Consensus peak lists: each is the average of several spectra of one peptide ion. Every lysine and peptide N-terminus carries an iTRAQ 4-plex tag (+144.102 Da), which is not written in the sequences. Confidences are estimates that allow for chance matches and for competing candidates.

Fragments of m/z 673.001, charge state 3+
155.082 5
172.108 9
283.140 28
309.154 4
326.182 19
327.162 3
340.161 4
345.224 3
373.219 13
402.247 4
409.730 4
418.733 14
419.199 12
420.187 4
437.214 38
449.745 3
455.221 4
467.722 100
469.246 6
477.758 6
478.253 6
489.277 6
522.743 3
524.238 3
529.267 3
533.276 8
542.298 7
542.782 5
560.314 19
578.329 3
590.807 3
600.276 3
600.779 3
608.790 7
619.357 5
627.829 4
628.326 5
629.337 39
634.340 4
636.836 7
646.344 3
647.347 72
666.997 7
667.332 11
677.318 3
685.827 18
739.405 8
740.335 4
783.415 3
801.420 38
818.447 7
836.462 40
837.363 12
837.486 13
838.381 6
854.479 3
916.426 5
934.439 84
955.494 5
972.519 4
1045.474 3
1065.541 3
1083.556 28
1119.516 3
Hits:
- SIGSASPGPGQPPLS(+79.97)SPTR 0.65
- SIGSASPGPGQPPLSS(+79.97)PTR 0.30
Peak assignments for the leading candidate:
| m/z | ion |
|---|---|
| 155.082 | internal PG |
| 283.140 | internal PGQ |
| 309.154 | internal PGPG |
| 340.161 | internal GPGQ |
| 345.224 | b2 |
| 373.219 | y3 |
| 402.247 | b3 |
| 418.733 | y8-H3PO4++ |
| 419.199 | y7++ |
| 437.214 | internal PGPGQ |
| 467.722 | y8++ |
| 489.277 | b4 |
| 522.743 | y9-H2O++ |
| 529.267 | y5-H3PO4 |
| 560.314 | b5 |
| 600.276 | y11-NH3++ |
| 600.779 | y11-NH3++ 13C |
| 608.790 | y11++ |
| 619.357 | a6 |
| 629.337 | b6-H2O |
| 636.836 | y13-H3PO4++ |
| 647.347 | b6 |
| 666.997 | p-H2O+++ |
| 667.332 | p-H2O+++ 13C |
| 677.318 | y13-NH3++ |
| 685.827 | y13++ |
| 739.405 | y7-H3PO4 |
| 740.335 | y6 |
| 783.415 | b8-H2O |
| 801.420 | b8 |
| 836.462 | y8-H3PO4 |
| 916.426 | y8-H2O |
| 934.439 | y8 |
| 955.494 | b10 |
| 1045.474 | y9-NH3 |
| 1065.541 | b11-H2O |
| 1083.556 | b11 |
| 1119.516 | y10 |

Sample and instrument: Sample origin: Mus musculus. The spectra were recorded with HCD fragmentation.